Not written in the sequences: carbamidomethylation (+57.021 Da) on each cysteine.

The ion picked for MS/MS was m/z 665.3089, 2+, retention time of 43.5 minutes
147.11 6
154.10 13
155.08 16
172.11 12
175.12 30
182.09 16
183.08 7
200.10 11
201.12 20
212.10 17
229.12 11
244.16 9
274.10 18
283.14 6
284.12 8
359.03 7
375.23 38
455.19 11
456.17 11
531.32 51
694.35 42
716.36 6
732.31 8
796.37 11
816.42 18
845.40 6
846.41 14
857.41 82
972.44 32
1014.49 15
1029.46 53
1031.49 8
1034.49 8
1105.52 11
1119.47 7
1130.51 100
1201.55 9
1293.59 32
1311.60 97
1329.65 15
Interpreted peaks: 175.12 (y1 +R); 375.23 (y3 +SL); 531.32 (y5 +GV); 694.35 (y6 +M[Dioxidation]); 857.41 (y7 +Y); 972.44 (y8 +D); 1029.46 (y9 +G); 1130.51 (y10 +T); 1201.55 (y11 +A); 200.10 (b2 +QA); 182.09 (b2-H2O); 183.08 (b2-NH3); 283.14 (b3-H2O); 284.12 (b3-NH3); 455.19 (b5-H2O); 456.17 (b5-NH3); 172.11 (a2); 201.12 (internal SL); 274.10 (internal TGD)
Proposed sequence: QATGDYM[Dioxidation]GVSLR
P(correct): 0.90
Monoisotopic mass: 1328.6031 Da
Mass error: +0.1 ppm
Share of listed intensity explained: 62%
Cleavages seen: 9 of 11
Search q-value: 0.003
Source protein: Laminin subunit alpha-5 (LAMA5, O15230)
Protein's organism: Homo sapiens
Observed mass: 1328.603 Da

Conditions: Sample: Homo sapiens. Sample details: material: laser-microdissected glomeruli (FFPE kidney biopsy); clinical group: dense deposit disease. Digestion: trypsin.